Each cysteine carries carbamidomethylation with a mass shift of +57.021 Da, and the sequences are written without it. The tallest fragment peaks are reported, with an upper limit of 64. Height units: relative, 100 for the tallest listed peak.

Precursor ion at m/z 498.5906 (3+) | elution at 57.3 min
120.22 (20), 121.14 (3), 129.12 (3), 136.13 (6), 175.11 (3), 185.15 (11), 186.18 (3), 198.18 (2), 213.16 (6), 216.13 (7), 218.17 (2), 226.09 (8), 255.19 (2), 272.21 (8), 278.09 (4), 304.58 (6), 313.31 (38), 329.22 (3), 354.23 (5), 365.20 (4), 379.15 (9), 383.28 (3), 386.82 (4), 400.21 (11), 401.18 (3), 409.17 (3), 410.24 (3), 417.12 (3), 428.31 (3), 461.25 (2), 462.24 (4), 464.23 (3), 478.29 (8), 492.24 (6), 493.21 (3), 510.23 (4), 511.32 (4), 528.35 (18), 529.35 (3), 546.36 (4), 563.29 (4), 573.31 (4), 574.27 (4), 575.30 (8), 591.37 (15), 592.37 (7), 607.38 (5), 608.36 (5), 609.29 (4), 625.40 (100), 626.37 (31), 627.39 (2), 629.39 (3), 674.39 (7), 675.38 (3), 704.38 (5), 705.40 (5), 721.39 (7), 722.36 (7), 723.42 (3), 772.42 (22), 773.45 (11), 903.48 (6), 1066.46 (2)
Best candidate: VLTNYMFPQQPR, 99%
Calculated mass: 1492.7497 Da | Precursor mass error: +0.2 ppm | Intensity explained: 70% | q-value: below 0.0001 | Observed mass: 1492.750 Da | Order not fixed by the main ion series: V1-L2, T3-N4
Marked peaks: {"immonium F": 120.22, "immonium Y": 136.13, "y1": 175.11, "a2": 185.15, "b2": 213.16, "y2-NH3": 255.19, "y2": 272.21, "y5^2": 313.31, "y3-NH3": 383.28, "y6^2": 386.82, "y3": 400.21, "y3 isotope": 401.18, "b4": 428.31, "y4-NH3": 511.32, "y4": 528.35, "y4 isotope": 529.35, "b5-H2O": 573.31, "b5": 591.37, "b5 isotope": 592.37, "y5-H2O": 607.38, "y5-NH3": 608.36, "y5": 625.40, "y5 isotope": 626.37, "b6-H2O": 704.38, "b6-NH3": 705.40, "y6": 772.42, "y6 isotope": 773.45, "y7": 903.48, "y8": 1066.46}

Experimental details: This one is from Homo sapiens. The digest was prepared with trypsin. Measured on Orbitrap Fusion (HCD). The fragment scans are low resolution (about ±0.5 m/z).